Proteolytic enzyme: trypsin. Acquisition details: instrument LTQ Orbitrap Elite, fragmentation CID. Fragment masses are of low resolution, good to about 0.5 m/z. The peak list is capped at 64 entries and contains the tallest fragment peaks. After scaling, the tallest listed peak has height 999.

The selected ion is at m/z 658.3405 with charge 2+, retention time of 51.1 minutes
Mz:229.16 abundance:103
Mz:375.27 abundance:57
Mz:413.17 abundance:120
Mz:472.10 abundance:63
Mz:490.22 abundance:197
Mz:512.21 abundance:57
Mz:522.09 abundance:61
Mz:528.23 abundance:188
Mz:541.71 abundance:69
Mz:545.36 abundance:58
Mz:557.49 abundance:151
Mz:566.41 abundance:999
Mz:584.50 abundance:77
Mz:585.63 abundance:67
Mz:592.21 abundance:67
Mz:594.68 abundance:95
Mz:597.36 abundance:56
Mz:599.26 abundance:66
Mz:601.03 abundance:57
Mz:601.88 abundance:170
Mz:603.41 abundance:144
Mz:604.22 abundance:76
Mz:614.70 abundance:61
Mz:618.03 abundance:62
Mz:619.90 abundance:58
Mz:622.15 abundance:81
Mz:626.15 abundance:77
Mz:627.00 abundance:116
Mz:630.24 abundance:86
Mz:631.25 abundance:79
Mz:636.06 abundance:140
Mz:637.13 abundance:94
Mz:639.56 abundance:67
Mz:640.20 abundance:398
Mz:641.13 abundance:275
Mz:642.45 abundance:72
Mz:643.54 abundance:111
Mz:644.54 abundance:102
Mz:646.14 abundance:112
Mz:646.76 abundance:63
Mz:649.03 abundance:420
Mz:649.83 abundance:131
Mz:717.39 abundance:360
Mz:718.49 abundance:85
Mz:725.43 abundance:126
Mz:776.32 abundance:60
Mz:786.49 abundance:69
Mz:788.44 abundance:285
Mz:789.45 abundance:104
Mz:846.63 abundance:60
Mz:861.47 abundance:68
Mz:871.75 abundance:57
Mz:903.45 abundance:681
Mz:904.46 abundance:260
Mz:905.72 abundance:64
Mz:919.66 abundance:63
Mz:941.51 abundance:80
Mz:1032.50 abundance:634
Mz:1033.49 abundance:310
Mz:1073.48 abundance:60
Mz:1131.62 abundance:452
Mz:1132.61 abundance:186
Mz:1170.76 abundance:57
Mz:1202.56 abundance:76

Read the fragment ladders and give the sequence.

The 2+ precursor ion, m/z 658.3405, has neutral mass 1314.666 Da.

Reading the y ions from the C-terminus, with water plus a proton (19.018) as the start:
y? 375.27: +356.25 = a gap, not read here
y? 490.22: +114.95 = D
y? 603.41: +113.19 = L/I
y? 717.39: +113.98 = N
y? 788.44: +71.05 = A
y? 903.45: +115.01 = D
y? 1032.50: +129.05 = E
y? 1131.62: +99.12 = V
y? 1202.56: +70.94 = A
Delta mass, final y ion to intact peptide (MH+): 113.11 = L/I

In the b series, reading runs from the N-terminus and begins at a proton (1.007):
b? 413.17: +412.16 = a gap, not read here
b? 528.23: +115.06 = D
b? 599.26: +71.03 = A
b? 941.51: +342.25 = perhaps R + W (order unknown)
Last b ion to whole peptide (MH+, less water): 356.15 = a gap, not read here

Combined: LAVEDANLD<356.25>. These steps give only the mass of each gap. L is written for L/I.

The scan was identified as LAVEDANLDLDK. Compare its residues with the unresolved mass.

356.25 = LDK (calculated 356.206)
The peptide's calculated mass is 1314.667 Da.

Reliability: very high
Peak labels:
- y3, 375.27
- y4, 490.22
- y5, 603.41
- y6, 717.39
- y7, 788.44
- y8, 903.45
- y9, 1032.50
- y10, 1131.62
- y10(2+), 566.41
- y11, 1202.56
- y11(2+), 601.88
- b4, 413.17
- b5, 528.23
- b6, 599.26
- b9, 941.51
- y10-18(2+), 557.49
- prec-18(2+), 649.03
- y5 M+1, 604.22
- y6 M+1, 718.49
- y7 M+1, 789.45
- y8 M+1, 904.46
- y9 M+1, 1033.49
- y10 M+1, 1132.61